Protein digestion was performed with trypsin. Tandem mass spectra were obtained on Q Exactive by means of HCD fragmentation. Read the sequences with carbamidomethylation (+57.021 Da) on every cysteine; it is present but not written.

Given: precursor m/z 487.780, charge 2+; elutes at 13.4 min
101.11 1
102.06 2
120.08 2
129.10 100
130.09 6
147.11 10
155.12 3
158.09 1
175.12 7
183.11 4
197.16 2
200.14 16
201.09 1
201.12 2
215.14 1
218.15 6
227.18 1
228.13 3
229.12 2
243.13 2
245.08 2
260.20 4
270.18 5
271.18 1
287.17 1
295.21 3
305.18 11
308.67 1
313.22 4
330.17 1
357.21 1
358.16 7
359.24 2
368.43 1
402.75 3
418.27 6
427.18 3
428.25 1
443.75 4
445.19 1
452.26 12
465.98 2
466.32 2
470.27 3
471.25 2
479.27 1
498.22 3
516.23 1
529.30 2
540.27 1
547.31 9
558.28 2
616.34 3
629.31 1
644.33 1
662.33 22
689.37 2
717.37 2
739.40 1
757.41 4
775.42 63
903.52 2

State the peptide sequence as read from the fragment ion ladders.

The precursor ion (m/z 487.780, charge 2+) has a neutral mass of 973.545 Da.

y series | from C-terminus | start H2O + H+ (19.018):
y1 147.11: +128.09 = K
y2 218.15: +71.04 = A
y3 305.18: +87.03 = S
y4 418.27: +113.09 = L/I
y5 547.31: +129.04 = E
y6 662.33: +115.02 = D
y7 775.42: +113.09 = L/I
y8 903.52: +128.10 = K
The whole peptide (MH+) lies 71.03 above the last y ion, matching A

b series (read from the N-terminus; start 1.007, a proton):
b2 200.14: +199.13 = a gap that fits A + K (order open)
b3 313.22: +113.08 = L/I
b4 428.25: +115.03 = D
b? 757.41: +329.16 = a gap, not read here
Remaining mass between the last b ion and MH+ - H2O: 199.13 = a gap that fits A + K (order open)

The peptide comes out as AKLDELSAK, calculated mass 973.544 Da. Telling L from I takes more than these masses.

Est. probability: 99%
What each peak is: 101.11 is K immonium; 102.06 is E immonium; 129.10 is y1-H2O; 130.09 is y1-NH3; 147.11 is y1; 183.11 is b2-NH3; 200.14 is b2; 201.12 is y2-NH3; 215.14 is internal EL-CO; 218.15 is y2; 229.12 is internal LD; 243.13 is internal EL; 245.08 is internal DE; 287.17 is y3-H2O; 295.21 is b3-H2O; 305.18 is y3; 313.22 is b3; 330.17 is internal ELS; 357.21 is internal KLD; 358.16 is internal LDE; 418.27 is y4; 428.25 is b4; 443.75 is y8-NH3²⁺; 445.19 is internal DELS; 452.26 is y8²⁺; 479.27 is prec-NH3²⁺; 529.30 is y5-H2O; 540.27 is b5-NH3; 547.31 is y5; 644.33 is y6-H2O; 662.33 is y6; 739.40 is b7-H2O; 757.41 is b7; 775.42 is y7; 903.52 is y8